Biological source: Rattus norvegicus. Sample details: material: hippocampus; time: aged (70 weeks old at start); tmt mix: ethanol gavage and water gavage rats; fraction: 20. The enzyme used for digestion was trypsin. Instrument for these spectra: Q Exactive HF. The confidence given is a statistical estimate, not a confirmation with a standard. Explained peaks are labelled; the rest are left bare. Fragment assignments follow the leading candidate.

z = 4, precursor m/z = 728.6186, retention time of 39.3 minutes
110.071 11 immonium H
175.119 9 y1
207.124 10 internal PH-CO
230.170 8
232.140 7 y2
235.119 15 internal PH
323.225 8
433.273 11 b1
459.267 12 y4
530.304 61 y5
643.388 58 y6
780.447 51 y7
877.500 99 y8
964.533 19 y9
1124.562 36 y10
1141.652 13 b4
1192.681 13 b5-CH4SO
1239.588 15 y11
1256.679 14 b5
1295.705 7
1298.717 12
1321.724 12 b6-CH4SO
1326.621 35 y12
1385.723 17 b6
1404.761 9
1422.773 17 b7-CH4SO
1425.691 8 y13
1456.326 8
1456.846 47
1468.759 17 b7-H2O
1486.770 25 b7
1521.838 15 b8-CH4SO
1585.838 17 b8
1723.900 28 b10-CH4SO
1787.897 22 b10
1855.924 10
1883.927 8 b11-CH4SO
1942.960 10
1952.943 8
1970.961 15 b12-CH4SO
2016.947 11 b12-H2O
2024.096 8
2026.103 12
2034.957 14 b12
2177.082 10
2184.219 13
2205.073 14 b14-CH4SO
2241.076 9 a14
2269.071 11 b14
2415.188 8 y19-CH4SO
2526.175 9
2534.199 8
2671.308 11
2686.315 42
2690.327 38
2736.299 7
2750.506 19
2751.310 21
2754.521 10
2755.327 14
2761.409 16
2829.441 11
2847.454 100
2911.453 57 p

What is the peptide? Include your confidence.
(+304.21)-QM(+15.99)EK(+304.21)DETVSDC(+57.02)SPHIANIGR
Probability: 99%